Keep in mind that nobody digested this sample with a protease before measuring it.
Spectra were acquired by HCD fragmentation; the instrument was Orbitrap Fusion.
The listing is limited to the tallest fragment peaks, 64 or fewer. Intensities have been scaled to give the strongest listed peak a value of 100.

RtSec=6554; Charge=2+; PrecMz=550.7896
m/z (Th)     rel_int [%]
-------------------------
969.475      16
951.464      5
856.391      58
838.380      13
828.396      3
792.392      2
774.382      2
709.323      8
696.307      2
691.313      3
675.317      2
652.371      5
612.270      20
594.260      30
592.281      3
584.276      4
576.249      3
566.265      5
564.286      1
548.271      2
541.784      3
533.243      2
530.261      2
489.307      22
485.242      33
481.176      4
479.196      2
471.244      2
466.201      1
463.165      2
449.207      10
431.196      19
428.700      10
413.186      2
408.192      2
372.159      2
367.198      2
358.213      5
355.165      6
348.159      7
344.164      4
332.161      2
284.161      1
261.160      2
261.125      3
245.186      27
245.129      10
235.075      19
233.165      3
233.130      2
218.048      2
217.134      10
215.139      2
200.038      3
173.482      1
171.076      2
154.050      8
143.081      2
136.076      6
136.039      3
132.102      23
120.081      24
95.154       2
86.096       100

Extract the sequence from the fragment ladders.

The precursor appears at m/z 550.7896 with charge 2+; its neutral mass is 1099.565 Da.

We read the y series from the C-terminus, starting from water plus a proton (19.018):
y1 132.102: +113.084 = L/I
y2 245.186: +113.084 = L/I
y4 489.307: +244.121 = a gap (could be F + P, or L/I + M, in either order)
y5 652.371: +163.064 = Y
Subtract the last y ion from the whole peptide (MH+): 448.20 = a gap of unknown composition

b ions in order from the N-terminus, measured from a proton (1.007):
b2 235.075: +234.068 = a gap (could be C + M, or M(+15.99) + S, in either order)
b3 348.159: +113.084 = L/I
b4 449.207: +101.048 = T
b5 612.270: +163.063 = Y
b6 709.323: +97.053 = P
b7 856.391: +147.068 = F
b8 969.475: +113.084 = L/I
How far from the last b ion to MH+ minus water? 113.09 = L/I

Combined: (234.068 Da)LTYPFLL. These steps give only the mass of each gap. L stands for leucine or isoleucine, which have the same mass.

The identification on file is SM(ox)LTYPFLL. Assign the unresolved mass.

The gap of 234.068 is SM(ox), calculated 234.067.
The whole peptide comes to 1099.562 Da, against 1099.565 measured.

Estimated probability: 99%
Fragment annotation:
Imm-L/I	86.096
Imm-F	120.081
y1	132.102
Imm-Y	136.076
b2-CH4SO	171.076
internal LT	215.139
internal PF-CO	217.134
internal M(ox)L-CO	233.130
internal FL-CO	233.165
b2	235.075
internal PF	245.129
y2	245.186
internal M(ox)L	261.125
internal FL	261.160
b3-CH4SO	284.161
b3	348.159
internal PFL	358.213
internal YPF	408.192
b4-H2O	431.196
b4	449.207
y4	489.307
precursor-H2O++	541.784
b5-CH4SO	548.271
a5	584.276
b5-H2O	594.260
b5	612.270
y5	652.371
b6-H2O	691.313
b6	709.323
b7-CH4SO	792.392
a7	828.396
b7-H2O	838.380
b7	856.391
b8-H2O	951.464
b8	969.475